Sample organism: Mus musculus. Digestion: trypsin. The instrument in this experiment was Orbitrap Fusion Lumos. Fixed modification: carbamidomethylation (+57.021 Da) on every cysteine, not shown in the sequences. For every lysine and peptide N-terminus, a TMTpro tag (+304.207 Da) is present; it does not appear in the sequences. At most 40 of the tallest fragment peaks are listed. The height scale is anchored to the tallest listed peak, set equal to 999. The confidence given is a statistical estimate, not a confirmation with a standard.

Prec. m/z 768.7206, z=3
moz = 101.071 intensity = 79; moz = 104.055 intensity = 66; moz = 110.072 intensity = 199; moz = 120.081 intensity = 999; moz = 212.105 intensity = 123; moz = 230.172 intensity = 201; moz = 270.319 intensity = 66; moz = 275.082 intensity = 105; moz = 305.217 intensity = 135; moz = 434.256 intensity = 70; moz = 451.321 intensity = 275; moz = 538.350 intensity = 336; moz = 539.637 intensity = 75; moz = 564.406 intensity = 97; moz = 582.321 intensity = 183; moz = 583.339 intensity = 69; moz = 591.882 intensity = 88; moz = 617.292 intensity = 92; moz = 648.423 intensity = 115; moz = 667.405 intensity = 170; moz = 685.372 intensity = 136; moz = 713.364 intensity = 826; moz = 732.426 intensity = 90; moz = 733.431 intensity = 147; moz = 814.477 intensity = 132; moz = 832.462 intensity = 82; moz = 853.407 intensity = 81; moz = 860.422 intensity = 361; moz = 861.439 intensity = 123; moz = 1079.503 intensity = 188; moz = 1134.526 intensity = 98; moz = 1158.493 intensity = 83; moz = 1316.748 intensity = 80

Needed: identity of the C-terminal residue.
Lysine, K.

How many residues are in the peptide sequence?
Residues: 15.

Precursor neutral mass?
Neutral mass = 3 × (m/z − 1.00728) = 2303.140 Da.

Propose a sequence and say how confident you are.
YGGMFCNVEGAFESK (0.99)

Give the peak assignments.
104.055 immonium M | 120.081 immonium F | 275.082 int(CN) | 305.217 intact tag | 434.256 y5-H2O++ | 451.321 y1+ | 538.350 y2+ | 582.321 b3+ | 667.405 y3+ | 685.372 a4+ | 713.364 b4+ | 814.477 y4+ | 853.407 y12-NH3++ | 860.422 b5+

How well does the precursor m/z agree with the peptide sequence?
Against the calculated m/z of 768.7143, the error is +8.2 ppm.